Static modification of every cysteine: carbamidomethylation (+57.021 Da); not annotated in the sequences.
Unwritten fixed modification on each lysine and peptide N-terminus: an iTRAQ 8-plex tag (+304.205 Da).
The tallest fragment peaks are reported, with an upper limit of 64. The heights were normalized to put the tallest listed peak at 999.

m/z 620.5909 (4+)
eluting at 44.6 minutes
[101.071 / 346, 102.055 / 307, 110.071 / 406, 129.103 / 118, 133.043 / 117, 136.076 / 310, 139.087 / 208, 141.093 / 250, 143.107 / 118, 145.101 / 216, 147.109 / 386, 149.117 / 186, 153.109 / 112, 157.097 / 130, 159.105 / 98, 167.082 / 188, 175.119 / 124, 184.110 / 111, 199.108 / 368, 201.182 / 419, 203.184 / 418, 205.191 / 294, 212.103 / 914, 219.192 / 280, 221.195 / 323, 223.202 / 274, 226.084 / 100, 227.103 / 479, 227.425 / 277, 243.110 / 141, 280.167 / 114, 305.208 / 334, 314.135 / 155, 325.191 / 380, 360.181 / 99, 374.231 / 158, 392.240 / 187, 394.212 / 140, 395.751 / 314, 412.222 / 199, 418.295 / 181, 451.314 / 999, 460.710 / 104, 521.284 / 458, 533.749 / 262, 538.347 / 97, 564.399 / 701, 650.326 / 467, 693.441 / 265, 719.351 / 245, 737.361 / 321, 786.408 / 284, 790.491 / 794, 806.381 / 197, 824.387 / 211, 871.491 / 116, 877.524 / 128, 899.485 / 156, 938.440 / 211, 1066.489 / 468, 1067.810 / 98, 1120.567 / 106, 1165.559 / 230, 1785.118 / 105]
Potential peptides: {"SEESSNQVLPNLSPELK": "99%"}
Mods: only the fixed ones; Elemental formula: C93[13C]14H179N27[15N]2O37; Explained intensity: 40%; Bonds covered: 13 of 16; Order taken from the database: L9-L12
Peak identities: 101.071 (immonium Q), 102.055 (immonium E), 314.135 (int(SPE)), 392.240 (b1), 395.751 (y4^2), 451.314 (y1), 521.284 (b2), 564.399 (y2), 650.326 (b3), 693.441 (y3), 719.351 (b4-H2O), 737.361 (b4), 790.491 (y4), 806.381 (b5-H2O), 824.387 (b5), 877.524 (y5), 938.440 (b6), 1066.489 (b7), 1165.559 (b8)

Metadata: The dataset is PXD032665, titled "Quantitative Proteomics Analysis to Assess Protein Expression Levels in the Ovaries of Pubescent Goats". Species: Capra hircus. Recorded for this sample: strain: Anhui white goat; material: ovary; itraq mix: prepubertal and pubertal ovaries. Proteolysis: trypsin. The spectra were recorded on Q Exactive HF.